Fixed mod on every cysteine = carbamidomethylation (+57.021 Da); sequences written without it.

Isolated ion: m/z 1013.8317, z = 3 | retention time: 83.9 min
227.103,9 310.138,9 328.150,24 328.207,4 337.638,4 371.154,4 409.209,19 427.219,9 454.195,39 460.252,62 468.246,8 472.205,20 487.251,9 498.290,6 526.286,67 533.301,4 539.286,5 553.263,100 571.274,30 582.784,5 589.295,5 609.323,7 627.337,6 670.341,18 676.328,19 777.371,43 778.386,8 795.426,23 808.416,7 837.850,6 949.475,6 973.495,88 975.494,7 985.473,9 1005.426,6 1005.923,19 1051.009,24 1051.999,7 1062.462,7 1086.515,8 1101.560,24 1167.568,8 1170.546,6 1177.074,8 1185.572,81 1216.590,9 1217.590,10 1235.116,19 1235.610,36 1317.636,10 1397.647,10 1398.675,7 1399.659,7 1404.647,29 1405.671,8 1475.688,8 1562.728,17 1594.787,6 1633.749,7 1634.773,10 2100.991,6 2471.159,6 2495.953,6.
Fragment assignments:
b5-H2O+: 553.26
y9+: 973.50
y23++: 1185.57
internal PETVV: 526.29
y4+: 460.25
y7+: 777.37
b4-H2O+: 454.20
y24++ iso1: 1235.61
b5+: 571.27
y13+: 1404.65
y20++: 1051.01
y10+: 1101.56
internal PET: 328.15
b4+: 472.21
y24++: 1235.12
y6+: 676.33
b6+: 670.34
y15+: 1562.73
y12+: 1317.64
y11+ iso1: 1217.59
internal PETV: 427.22
internal PE: 227.10
y11+: 1216.59
y9++: 487.25
internal PET-H2O: 310.14
internal PELQ: 468.25
y14+: 1475.69
y21++: 1086.52
y23-NH3++: 1177.07
internal PTAPEL: 609.32
y16+: 1633.75
y20+: 2100.99
internal PELQA: 539.29
y5+: 589.30
b3+: 371.15
Proposed sequence: [Carbamyl]-TPETVVPTAPELQASASTDQPVTSEPTSR (0.99)
Calculated mass: 3038.4680 Da
Precursor mass error: +1.7 ppm
Share of listed intensity explained: 79%
Order taken from the database: T1-E3, P7-T8, P10-Q13, P21-V22, P26-R29

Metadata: Organism: Homo sapiens. Recorded for this sample: strain: U2OS; treatment: hydroxyurea; time: 24 h; extract: His10-SUMO-2 conjugate purification (denaturing). Proteins were cut into peptides with trypsin. The data were collected using HCD fragmentation.